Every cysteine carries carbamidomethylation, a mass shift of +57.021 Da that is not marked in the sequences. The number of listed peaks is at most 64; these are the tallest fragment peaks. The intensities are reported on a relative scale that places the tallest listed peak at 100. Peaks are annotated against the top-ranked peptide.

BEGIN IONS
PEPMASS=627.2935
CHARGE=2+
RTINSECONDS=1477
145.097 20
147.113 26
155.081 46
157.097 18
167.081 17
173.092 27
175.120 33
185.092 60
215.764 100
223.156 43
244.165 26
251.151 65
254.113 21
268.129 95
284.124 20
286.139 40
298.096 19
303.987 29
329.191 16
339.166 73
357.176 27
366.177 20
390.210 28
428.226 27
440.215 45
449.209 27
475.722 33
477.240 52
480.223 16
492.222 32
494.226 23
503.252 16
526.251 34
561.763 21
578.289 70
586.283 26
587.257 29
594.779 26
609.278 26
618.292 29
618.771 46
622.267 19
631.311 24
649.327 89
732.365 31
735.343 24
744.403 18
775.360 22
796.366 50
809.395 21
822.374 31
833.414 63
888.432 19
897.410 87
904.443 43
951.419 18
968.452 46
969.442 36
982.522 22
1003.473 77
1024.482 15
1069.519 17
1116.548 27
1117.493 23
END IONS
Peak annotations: 175.120 y1 +R; 390.210 y4 +GSA; 477.240 y5 +S; 578.289 y6 +T; 649.327 y7 +A; 796.366 y8 +M[Oxidation]; 897.410 y9 +T; 449.209 y9++; 968.452 y10 +A; 185.092 b2 +[Acetyl]-AA; 286.139 b3 +T; 357.176 b4 +A; 631.311 y7-H2O; 732.365 y8-CH4SO; 833.414 y9-CH4SO; 904.443 y10-CH4SO; 951.419 y10-NH3; 475.722 y10-H2O++; 526.251 y11-H2O++; 561.763 y12-H2O++; 167.081 b2-H2O; 268.129 b3-H2O; 339.166 b4-H2O; 440.215 b5-H2O; 157.097 a2; 618.292 parent-H2O++; 145.097 internal-AT-CO; 155.081 internal-AT-H2O; 173.092 internal-AT
Top hit: [Acetyl]-AATATM[Oxidation]ATSGSAR, high, 99%
PTMs: acetylation on the N-terminus and oxidation on M6
Calculated monoisotopic mass: 1252.5718 Da
Mass error: +0.5 ppm
Share of listed intensity explained: 55%
Backbone bonds with an ion: 9 of 12
From protein: Eukaryotic initiation factor 4A-III (EIF4A3, Q2NL22)
Position in protein: 2-14
Stretches of unproven order: A1-A2, G10-A12
Looks chimeric with: HLDIAQEQGDK, 2+, precursor 627.31. Ions: 147.113 y1; 251.151 b2; 366.177 b3; 775.360 y7; 1003.473 y9; 1116.548 y10

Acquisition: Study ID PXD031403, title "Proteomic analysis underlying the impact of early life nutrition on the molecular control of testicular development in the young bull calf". This sample is of Bos taurus origin. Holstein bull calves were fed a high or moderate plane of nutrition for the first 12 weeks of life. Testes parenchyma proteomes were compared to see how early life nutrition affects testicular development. Conditions of this sample: material: testes parenchyma. The proteins underwent trypsin digestion. The instrument in this experiment was Q Exactive; ions were fragmented by HCD.